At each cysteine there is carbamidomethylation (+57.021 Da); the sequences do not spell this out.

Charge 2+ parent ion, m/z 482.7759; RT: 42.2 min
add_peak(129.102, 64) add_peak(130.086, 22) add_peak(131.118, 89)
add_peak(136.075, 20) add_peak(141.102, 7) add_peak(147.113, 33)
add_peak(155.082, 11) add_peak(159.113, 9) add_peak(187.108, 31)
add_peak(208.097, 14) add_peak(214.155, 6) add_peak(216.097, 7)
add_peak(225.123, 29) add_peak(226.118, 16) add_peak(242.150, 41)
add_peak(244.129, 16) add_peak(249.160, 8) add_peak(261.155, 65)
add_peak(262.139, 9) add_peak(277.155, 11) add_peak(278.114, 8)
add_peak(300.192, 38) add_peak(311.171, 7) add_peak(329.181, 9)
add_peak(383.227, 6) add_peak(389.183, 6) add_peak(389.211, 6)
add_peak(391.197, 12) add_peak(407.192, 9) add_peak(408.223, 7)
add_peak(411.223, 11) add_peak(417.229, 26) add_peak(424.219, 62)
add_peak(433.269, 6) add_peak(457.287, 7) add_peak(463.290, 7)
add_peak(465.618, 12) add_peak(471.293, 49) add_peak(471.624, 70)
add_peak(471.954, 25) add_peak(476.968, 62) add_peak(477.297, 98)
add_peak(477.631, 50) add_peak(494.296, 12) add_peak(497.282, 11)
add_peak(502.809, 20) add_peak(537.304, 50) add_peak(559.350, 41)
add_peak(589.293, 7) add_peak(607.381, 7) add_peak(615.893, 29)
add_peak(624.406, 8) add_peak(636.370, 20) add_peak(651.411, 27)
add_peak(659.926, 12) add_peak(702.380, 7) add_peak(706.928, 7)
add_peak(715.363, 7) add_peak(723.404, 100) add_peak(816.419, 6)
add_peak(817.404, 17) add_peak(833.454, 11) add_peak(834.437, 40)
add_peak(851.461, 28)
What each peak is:
mz,ion
147.113,y1
261.155,y2
424.219,y3
537.304,y4
636.370,y5
723.404,y6
851.461,y7
242.150,b2
329.181,b3
129.102,y1-H2O
130.086,y1-NH3
244.129,y2-NH3
407.192,y3-NH3
833.454,y7-H2O
834.437,y7-NH3
417.229,y7-H2O++
225.123,b2-NH3
311.171,b3-H2O
411.223,b4-NH3
214.155,a2
300.192,SVL internal
391.197,LYN internal
136.075,imm Y
Top candidate: IQSVLYNK (confidence 99%)
Molecular formula: C44H73N11O13
Calculated monoisotopic mass: 963.5389 Da
Precursor error: -1.7 ppm
Share of listed intensity explained: 46%
Bond coverage: 7 of 7
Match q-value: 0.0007
Precursor neutral mass: 963.537 Da
Residues whose order the peaks leave open: none

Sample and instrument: Protease for the digest: trypsin. The instrument was Orbitrap Exploris 480, and the fragmentation method was HCD.